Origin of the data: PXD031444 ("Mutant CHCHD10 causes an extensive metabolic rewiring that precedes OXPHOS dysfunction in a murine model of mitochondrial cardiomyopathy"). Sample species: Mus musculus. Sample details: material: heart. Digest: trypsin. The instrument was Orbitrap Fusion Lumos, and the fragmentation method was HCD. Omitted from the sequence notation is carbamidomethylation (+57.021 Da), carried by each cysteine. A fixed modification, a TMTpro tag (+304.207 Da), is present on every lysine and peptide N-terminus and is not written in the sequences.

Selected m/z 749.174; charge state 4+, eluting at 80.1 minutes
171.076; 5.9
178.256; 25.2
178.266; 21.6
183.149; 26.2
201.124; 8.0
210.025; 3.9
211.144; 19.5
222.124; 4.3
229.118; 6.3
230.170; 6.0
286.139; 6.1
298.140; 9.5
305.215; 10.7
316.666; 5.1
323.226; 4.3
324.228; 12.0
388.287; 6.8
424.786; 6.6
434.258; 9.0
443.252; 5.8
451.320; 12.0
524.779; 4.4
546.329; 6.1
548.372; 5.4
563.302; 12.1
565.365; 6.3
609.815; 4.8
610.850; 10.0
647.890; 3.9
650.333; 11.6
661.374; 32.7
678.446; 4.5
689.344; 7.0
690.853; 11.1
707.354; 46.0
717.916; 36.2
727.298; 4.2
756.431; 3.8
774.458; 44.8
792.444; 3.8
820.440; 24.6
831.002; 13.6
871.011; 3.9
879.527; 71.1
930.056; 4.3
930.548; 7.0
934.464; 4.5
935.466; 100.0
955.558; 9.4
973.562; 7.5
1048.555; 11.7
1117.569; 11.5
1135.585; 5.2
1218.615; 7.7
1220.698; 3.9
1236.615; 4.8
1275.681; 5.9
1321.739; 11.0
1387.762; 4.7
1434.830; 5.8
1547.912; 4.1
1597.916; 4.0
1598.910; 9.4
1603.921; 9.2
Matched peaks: 451.320 y1, 424.786 y4 2+, 546.329 y6 2+, 1220.698 y7, 610.850 y7 2+, 1321.739 y8, 661.374 y8 2+, 1434.830 y9, 717.916 y9 2+, 1547.912 y10, 774.458 y10 2+, 831.002 y11 2+, 879.527 y12 2+, 930.056 y13 2+, 973.562 y14 2+, 434.258 b1, 563.302 b2, 650.333 b3, 707.354 b4, 820.440 b5, 935.466 b6, 1048.555 b7, 1135.585 b8, 871.011 y12-NH3 2+, 689.344 b4-H2O, 1117.569 b8-H2O, 1218.615 b9-H2O, 792.444 a5, 183.149 internal PI-CO, 201.124 internal LS, 211.144 internal PI, 229.118 internal LD, 286.139 internal GLD, 324.228 internal PIL, 305.215 whole tag
Best candidate: EESGLDLSTPILITEQDQIRK
Confidence: 99%
Alternatives: none found
PTMs: only the fixed ones; Explained intensity: 75%; Bond coverage: 17 of 20; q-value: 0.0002; Organism: Mus musculus